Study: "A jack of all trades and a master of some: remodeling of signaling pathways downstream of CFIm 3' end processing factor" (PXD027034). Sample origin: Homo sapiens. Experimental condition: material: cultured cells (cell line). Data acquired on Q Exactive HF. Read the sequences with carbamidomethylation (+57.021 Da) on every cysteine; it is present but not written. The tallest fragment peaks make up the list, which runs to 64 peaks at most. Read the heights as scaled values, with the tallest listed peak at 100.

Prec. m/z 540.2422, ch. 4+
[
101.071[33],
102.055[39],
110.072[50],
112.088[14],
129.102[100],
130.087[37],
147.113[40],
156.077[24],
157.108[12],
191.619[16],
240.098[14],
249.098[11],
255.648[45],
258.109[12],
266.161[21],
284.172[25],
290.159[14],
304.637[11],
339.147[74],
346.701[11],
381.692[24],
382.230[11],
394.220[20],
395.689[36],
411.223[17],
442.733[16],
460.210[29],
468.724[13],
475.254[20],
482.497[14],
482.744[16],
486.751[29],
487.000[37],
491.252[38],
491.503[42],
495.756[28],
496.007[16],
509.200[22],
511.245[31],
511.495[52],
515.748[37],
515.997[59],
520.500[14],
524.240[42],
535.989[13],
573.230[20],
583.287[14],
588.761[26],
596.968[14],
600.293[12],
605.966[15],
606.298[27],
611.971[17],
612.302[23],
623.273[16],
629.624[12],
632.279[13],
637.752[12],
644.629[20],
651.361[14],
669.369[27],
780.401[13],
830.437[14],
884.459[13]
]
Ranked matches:
#1 RRS[Phospho]QS[Phospho]IEQESQEKQHK: very strong
PTMs: phosphorylation on S3 and phosphorylation on S5
Chemical formula: C80H138N30O36P2
Calculated mass: 2156.9365 Da
Mass error: +1.5 ppm
Backbone bonds with an ion: 8 of 15
Taxon: Homo sapiens
Peak annotations: {"y1-H2O": 129.102, "b5-H3PO4²⁺": 339.147, "precursor-H3PO4⁴⁺ isotope": 515.997, "Imm-H": 110.072, "b4-H3PO4²⁺": 255.648, "b8-H3PO4²⁺": 524.240, "y1": 147.113, "Imm-E": 102.055, "precursor-H3PO4⁴⁺": 515.748, "y1-NH3": 130.087, "b6-H3PO4²⁺": 395.689, "Imm-Q": 101.071, "b7-H3PO4²⁺": 460.210, "y5": 669.369, "b9-H3PO4²⁺": 588.761, "y2": 284.172, "b7²⁺": 509.200, "y2-H2O": 266.161, "b8²⁺": 573.230, "y3-H2O": 394.220, "y7²⁺": 442.733, "b3-H3PO4²⁺": 191.619, "y5-H2O": 651.361, "Imm-R-NH3": 112.088, "internal-EQ-H2O": 240.098, "y6-NH3": 780.401, "b10-H3PO4²⁺": 632.279, "y7": 884.459, "precursor-NH3⁴⁺": 535.989, "internal-EQ": 258.109, "b2²⁺": 157.108, "b9²⁺": 637.752, "b3-H3PO4": 382.230, "b4²⁺": 304.637}